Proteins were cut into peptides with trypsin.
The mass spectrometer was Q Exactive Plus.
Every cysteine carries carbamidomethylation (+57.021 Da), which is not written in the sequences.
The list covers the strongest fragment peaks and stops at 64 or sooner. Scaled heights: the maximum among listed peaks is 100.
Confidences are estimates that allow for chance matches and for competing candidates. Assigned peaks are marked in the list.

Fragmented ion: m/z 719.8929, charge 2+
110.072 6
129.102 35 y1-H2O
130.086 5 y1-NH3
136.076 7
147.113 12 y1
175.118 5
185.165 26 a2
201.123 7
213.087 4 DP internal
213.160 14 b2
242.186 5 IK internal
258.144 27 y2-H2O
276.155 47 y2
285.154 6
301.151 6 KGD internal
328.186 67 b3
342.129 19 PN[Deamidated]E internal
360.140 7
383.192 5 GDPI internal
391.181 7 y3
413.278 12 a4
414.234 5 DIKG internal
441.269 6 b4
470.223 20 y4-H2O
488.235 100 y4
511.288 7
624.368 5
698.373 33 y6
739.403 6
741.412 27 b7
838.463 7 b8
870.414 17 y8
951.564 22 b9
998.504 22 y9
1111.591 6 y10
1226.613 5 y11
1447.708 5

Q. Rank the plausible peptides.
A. {"LVDIKGDPIPN[Deamidated]EK": "99%"}

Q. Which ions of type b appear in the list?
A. b2, b3, b4, b7, b8 and b9.

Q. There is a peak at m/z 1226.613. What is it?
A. Ion y11 is the peak at m/z 1226.613: the last 11 residues (DIKGDPIPNEK), charge 1+.

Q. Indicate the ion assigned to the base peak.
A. m/z 488.235: y4, the last 4 residues (PNEK), charge 1+.